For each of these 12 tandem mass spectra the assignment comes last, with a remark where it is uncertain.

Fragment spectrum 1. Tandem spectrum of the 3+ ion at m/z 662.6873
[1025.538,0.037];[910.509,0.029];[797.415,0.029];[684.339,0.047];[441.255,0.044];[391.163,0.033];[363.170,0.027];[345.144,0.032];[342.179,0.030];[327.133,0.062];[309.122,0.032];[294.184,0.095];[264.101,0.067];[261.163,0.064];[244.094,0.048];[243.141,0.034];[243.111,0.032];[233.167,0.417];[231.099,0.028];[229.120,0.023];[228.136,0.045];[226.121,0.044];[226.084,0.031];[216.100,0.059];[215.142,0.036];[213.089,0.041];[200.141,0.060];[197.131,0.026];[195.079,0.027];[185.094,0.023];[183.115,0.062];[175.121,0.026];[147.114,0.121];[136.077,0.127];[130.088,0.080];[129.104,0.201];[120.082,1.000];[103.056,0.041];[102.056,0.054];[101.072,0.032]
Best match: FIETNLNKDLINEFFK via the M+1 peak
Posterior probability: 40%
Close rivals: FIETN(deam)LNKDLINEFFK [25%]; FIETNLN(deam)KDLINEFFK [20%]
Peak labels (top candidate):
- 147.114: y1
- 294.184: y2
- 441.255: y3
- 684.339: y5
- 797.415: y6
- 910.509: y7
- 1025.538: y8
- 261.163: b2
- 129.104: y1-18
- 130.088: y1-17
- 233.167: a2
- 200.141: int NL-28
- 213.089: int ET-18
- 215.142: int IE-28
- 216.100: int TN
- 226.084: int NE-18
- 228.136: int NL
- 229.120: int DL
- 231.099: int ET
- 243.141: int IE
- 244.094: int NE
- 327.133: int ETN-18
- 342.179: int NLN
- 345.144: int ETN
- 391.163: int NEF
- 102.056: imm E
- 120.082: imm F

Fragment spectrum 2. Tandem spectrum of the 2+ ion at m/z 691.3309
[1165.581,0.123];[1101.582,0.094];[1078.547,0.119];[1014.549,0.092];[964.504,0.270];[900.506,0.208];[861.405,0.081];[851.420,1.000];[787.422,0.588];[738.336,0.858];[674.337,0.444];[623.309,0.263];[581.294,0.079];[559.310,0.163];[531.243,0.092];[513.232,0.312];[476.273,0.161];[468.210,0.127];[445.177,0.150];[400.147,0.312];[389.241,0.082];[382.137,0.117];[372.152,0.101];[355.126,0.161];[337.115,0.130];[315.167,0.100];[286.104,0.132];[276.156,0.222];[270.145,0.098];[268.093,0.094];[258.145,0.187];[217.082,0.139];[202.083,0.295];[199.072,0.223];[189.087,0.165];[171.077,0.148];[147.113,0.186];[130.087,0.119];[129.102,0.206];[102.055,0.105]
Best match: ESSNLLDM(ox)SIEK
Posterior probability: 99%
Peak labels:
- 147.113: y1
- 276.156: y2
- 389.241: y3
- 476.273: y4
- 623.309: y5
- 738.336: y6
- 851.420: y7
- 964.504: y8
- 1078.547: y9
- 1165.581: y10
- 217.082: b2
- 531.243: b5
- 129.102: y1-18
- 130.087: y1-17
- 258.145: y2-18
- 559.310: y5-64
- 674.337: y6-64
- 787.422: y7-64
- 900.506: y8-64
- 1014.549: y9-64
- 1101.582: y10-64
- 199.072: b2-18
- 286.104: b3-18
- 400.147: b4-18
- 513.232: b5-18
- 102.055: a1
- 189.087: a2
- 202.083: int SN
- 315.167: int SNL

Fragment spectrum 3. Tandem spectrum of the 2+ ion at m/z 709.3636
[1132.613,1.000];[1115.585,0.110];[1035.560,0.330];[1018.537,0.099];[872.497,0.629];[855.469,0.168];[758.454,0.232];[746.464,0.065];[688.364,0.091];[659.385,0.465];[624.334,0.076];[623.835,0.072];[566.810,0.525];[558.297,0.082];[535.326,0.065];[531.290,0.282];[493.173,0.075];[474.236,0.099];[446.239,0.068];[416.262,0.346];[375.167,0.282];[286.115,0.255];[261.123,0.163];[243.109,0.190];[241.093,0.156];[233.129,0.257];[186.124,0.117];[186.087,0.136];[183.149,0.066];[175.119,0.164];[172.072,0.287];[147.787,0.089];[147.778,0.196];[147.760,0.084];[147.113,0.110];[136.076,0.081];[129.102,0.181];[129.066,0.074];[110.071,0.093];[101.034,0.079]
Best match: (ac)-GANPYNVKDQLR via the M+1 peak
Posterior probability: 70%
Close rivals: (ac)-GAN(deam)PYNVKDQLR [20%]
Either deamidation, or the instrument picked a heavier isotope.
Peak labels (top candidate):
- 175.119: y1
- 416.262: y3
- 531.290: y4
- 659.385: y5
- 758.454: y6
- 872.497: y7
- 1035.560: y8
- 1132.613: y9
- 566.810: y9^2+
- 623.835: y10^2+
- 855.469: y7-17
- 1018.537: y8-17
- 1115.585: y9-17
- 558.297: y9-17^2+
- 186.087: int AN
- 233.129: int PY-28
- 261.123: int PY
- 375.167: int NPY
- 474.236: int PYNV
- 136.076: imm Y
- 624.334: y10^2+ M+1

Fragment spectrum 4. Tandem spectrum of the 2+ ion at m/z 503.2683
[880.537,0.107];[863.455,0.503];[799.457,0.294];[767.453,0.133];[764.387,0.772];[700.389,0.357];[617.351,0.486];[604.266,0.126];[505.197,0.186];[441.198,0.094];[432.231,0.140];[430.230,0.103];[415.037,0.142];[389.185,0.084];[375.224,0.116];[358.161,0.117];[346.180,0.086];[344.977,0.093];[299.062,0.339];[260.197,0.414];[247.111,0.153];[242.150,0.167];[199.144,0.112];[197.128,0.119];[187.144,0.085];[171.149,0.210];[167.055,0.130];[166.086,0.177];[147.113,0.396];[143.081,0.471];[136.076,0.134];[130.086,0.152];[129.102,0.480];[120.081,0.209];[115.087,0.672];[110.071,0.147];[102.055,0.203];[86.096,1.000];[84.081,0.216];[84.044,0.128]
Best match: (ac)-VVM(ox)LEDIK via the M+1 peak
Posterior probability: 90%
Peak labels:
- 147.113: y1
- 260.197: y2
- 375.224: y3
- 617.351: y5
- 764.387: y6
- 863.455: y7
- 432.231: y7^2+
- 129.102: y1-18
- 130.086: y1-17
- 700.389: y6-64
- 799.457: y7-64
- 358.161: int LED
- 505.197: int M(ox)LED
- 84.044: imm E-18
- 84.081: imm K-17
- 86.096: imm L/I
- 102.055: imm E

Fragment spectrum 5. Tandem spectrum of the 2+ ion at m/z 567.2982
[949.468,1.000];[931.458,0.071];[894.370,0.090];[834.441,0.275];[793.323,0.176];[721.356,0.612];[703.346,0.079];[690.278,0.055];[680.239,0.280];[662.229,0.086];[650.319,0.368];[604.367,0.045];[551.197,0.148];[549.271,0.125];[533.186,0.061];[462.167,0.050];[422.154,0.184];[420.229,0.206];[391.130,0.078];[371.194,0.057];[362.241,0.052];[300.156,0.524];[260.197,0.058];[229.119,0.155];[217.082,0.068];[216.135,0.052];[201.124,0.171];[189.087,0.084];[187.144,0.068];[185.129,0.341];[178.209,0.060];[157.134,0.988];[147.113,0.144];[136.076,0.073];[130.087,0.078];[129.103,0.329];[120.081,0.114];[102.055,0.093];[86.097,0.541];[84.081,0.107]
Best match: AIDLATEC(cam)IK
Posterior probability: 99%
Peak labels:
- 147.113: y1
- 260.197: y2
- 420.229: y3
- 549.271: y4
- 650.319: y5
- 721.356: y6
- 834.441: y7
- 949.468: y8
- 185.129: b2
- 300.156: b3
- 129.103: y1-18
- 130.087: y1-17
- 703.346: y6-18
- 931.458: y8-18
- 157.134: a2
- 201.124: int ID-28
- 229.119: int ID
- 391.130: int TEC(cam)
- 462.167: int ATEC(cam)
- 84.081: imm K-17
- 86.097: imm L/I
- 102.055: imm E

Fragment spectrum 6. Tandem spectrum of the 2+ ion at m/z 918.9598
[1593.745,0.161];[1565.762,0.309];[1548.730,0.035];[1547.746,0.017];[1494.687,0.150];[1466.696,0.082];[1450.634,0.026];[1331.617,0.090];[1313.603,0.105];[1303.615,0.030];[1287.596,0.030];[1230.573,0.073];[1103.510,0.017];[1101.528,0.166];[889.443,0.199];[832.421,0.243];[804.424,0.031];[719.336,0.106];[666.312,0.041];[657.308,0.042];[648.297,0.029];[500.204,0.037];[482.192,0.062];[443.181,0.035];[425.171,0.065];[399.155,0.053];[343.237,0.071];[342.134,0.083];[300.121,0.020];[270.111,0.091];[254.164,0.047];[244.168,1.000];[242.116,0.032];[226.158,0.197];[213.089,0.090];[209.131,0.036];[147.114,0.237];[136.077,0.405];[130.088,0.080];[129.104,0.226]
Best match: none found

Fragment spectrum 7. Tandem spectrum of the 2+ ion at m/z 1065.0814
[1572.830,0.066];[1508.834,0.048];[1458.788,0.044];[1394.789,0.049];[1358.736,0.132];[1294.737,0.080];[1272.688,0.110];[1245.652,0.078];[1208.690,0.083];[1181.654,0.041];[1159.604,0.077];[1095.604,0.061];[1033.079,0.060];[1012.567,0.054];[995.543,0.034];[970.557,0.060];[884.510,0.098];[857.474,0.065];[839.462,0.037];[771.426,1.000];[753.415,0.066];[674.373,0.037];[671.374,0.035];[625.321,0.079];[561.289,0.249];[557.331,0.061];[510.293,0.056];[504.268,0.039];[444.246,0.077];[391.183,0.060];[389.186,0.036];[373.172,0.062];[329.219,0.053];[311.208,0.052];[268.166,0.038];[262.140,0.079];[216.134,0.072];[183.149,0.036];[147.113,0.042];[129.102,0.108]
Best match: SKLDLNSVLM(ox)QIPIGLEDK
Posterior probability: 99%
Peak labels:
- 147.113: y1
- 262.140: y2
- 391.183: y3
- 504.268: y4
- 561.289: y5
- 674.373: y6
- 771.426: y7
- 884.510: y8
- 1012.567: y9
- 1159.604: y10
- 1272.688: y11
- 1458.788: y13
- 1572.830: y14
- 216.134: b2
- 329.219: b3
- 444.246: b4
- 557.331: b5
- 671.374: b6
- 857.474: b8
- 970.557: b9
- 1245.652: b11
- 1358.736: b12
- 129.102: y1-18
- 373.172: y3-18
- 753.415: y7-18
- 995.543: y9-17
- 1095.604: y10-64
- 1208.690: y11-64
- 1394.789: y13-64
- 1508.834: y14-64
- 311.208: b3-18
- 839.462: b8-18
- 1181.654: b11-64
- 1294.737: b12-64
- 1033.079: parent-64^2+
- 268.166: int PIG
- 389.186: int LM(ox)Q
- 510.293: int PIGLE
- 625.321: int PIGLED

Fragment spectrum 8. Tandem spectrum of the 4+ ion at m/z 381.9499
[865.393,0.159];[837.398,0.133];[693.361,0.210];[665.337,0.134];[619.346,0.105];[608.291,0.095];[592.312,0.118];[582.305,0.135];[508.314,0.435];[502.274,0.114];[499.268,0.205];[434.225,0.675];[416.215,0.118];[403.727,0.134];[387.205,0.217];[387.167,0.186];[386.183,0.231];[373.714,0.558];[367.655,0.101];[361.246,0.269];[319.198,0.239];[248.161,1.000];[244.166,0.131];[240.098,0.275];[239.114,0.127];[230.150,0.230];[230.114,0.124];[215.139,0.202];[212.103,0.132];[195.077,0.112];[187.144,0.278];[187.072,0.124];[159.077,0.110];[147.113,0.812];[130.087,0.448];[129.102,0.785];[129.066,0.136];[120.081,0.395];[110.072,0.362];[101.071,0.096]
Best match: unidentified

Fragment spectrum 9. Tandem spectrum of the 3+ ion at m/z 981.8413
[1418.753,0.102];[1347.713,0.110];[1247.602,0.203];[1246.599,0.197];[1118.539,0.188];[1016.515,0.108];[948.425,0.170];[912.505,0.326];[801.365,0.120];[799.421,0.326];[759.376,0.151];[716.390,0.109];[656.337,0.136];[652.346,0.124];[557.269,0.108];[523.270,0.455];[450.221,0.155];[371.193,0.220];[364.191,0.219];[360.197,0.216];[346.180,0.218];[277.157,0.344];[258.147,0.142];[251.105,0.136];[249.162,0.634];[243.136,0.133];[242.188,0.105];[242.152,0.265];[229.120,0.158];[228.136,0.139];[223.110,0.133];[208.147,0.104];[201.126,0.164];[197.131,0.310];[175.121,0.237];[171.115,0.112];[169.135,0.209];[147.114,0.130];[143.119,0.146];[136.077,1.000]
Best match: unidentified

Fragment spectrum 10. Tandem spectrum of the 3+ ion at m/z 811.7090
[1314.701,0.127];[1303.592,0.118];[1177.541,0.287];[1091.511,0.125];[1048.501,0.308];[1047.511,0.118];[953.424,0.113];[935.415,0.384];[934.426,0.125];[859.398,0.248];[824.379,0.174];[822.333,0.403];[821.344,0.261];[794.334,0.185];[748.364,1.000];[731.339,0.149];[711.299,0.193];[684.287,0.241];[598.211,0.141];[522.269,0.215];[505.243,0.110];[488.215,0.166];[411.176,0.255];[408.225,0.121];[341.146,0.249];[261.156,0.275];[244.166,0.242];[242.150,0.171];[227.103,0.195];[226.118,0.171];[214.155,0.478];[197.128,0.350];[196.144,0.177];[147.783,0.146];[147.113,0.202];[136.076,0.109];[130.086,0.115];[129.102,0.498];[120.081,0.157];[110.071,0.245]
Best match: no confident match

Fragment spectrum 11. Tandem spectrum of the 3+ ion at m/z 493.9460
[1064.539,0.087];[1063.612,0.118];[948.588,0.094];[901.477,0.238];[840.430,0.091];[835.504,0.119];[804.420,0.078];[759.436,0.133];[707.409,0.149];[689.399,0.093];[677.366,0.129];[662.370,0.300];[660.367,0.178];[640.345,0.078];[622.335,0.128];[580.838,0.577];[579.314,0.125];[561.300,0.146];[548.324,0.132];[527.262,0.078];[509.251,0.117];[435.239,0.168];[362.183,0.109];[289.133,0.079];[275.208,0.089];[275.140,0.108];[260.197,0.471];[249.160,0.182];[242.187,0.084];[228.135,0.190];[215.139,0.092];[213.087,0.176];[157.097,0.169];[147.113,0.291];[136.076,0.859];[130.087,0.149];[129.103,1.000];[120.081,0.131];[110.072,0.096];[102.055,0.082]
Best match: (ac)-IYPDLKKGFDIK via the M+1 peak
Posterior probability: 99%
Peak labels:
- 147.113: y1
- 260.197: y2
- 579.314: y5
- 707.409: y6
- 835.504: y7
- 948.588: y8
- 1063.612: y9
- 580.838: y10^2+
- 662.370: y11^2+
- 129.103: y1-18
- 130.087: y1-17
- 242.187: y2-18
- 561.300: y5-18
- 689.399: y6-18
- 213.087: int PD
- 120.081: imm F
- 136.076: imm Y

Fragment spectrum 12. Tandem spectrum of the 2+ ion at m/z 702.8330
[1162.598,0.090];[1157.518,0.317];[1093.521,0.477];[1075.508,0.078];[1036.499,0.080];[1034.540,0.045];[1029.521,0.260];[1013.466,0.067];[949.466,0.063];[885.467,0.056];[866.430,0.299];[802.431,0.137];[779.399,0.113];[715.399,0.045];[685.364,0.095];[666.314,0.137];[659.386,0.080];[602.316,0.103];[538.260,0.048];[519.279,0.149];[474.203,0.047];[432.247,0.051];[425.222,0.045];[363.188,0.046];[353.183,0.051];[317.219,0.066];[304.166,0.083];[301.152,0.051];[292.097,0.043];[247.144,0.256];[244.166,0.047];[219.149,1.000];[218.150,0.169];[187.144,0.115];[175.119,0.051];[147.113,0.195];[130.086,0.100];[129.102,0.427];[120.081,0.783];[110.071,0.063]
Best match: FVGSM(ox)SLM(ox)SDVAK via the M+1 peak
Posterior probability: 99%
Peak labels:
- 147.113: y1
- 218.150: y2
- 317.219: y3
- 432.247: y4
- 519.279: y5
- 666.314: y6
- 779.399: y7
- 866.430: y8
- 1013.466: y9
- 1157.518: y11
- 247.144: b2
- 304.166: b3
- 129.102: y1-18
- 130.086: y1-17
- 602.316: y6-64
- 715.399: y7-64
- 802.431: y8-64
- 949.466: y9-64
- 1036.499: y10-64
- 1093.521: y11-64
- 219.149: a2
- 292.097: int GSM(ox)
- 120.081: imm F

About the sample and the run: Sample: Borreliella burgdorferi.